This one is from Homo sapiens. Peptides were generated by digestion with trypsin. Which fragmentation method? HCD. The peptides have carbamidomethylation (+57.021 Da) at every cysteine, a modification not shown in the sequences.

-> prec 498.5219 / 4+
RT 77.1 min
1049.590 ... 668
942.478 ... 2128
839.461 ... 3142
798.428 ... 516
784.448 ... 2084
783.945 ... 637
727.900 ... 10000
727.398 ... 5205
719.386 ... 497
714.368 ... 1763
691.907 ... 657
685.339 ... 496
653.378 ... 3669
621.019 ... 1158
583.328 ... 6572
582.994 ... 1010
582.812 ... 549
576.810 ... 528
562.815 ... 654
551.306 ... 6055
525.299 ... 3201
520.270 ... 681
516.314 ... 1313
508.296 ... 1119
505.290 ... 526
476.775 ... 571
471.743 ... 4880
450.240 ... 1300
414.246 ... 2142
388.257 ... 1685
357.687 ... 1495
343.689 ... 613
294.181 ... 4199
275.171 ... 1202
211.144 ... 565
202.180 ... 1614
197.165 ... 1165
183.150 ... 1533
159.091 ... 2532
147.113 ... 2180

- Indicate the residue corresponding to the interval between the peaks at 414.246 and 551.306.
  The residue matching the gap of 137.060 is histidine (H), residue mass 137.059.

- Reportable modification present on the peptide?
  The answer is yes: carbamylation on the N-terminus.

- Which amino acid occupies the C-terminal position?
  Lysine (K).

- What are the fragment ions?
  y_1 147.113; y_3 275.171; y_4 388.257; y_5 516.314; y_6 653.378; y_7 839.461; y_8²⁺ 476.775; y_9 1049.590; y_9²⁺ 525.299; y_10²⁺ 582.812; b_3 414.246; b_4 551.306; b_5 714.368; b_5²⁺ 357.687; b_7 942.478; b_7²⁺ 471.743; b_8²⁺ 520.270; b_9²⁺ 576.810; internal PL-CO 183.150; internal PL 211.144; Imm-W 159.091

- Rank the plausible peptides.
  [Carbamyl]-TIRHYLDPLWHQLGAK, 99%

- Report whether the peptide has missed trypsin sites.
  The chain stayed uncut after R3, which makes 1.